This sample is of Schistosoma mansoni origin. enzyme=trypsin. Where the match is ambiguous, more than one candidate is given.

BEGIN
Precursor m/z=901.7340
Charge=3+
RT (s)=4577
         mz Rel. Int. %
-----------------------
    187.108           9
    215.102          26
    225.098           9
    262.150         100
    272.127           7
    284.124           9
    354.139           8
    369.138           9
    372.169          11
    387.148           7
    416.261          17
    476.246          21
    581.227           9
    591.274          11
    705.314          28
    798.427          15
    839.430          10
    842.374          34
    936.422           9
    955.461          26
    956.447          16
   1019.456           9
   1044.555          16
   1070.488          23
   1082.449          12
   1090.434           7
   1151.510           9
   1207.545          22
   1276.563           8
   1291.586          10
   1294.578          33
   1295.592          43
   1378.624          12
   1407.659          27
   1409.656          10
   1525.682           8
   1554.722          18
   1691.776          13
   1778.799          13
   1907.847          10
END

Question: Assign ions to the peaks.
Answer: 187.108 -> a2 | 215.102 -> b2 | 225.098 -> int. SH | 262.150 -> y2 | 284.124 -> b3-H2O | 354.139 -> int. ESH | 372.169 -> int. SHF | 476.246 -> y4 | 591.274 -> y5 | 705.314 -> y6 | 842.374 -> y7 | 955.461 -> y8 | 1070.488 -> y9 | 1207.545 -> y10 | 1276.563 -> y11-H2O | 1294.578 -> y11 | 1295.592 -> y11 M+1 | 1407.659 -> y12 | 1554.722 -> y13 | 1691.776 -> y14 | 1778.799 -> y15 | 1907.847 -> y16

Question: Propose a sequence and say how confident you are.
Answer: VDSTTYEESHFISHDIHNDVDSR
Reliability: very strong, 99%

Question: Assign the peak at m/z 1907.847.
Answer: m/z 1907.847 is labelled y16, which refers to the last 16 residues (ESHFISHDIHNDVDSR), charge 1+.

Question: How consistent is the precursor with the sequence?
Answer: m/z (calc) = 901.7354; error = -1.6 ppm.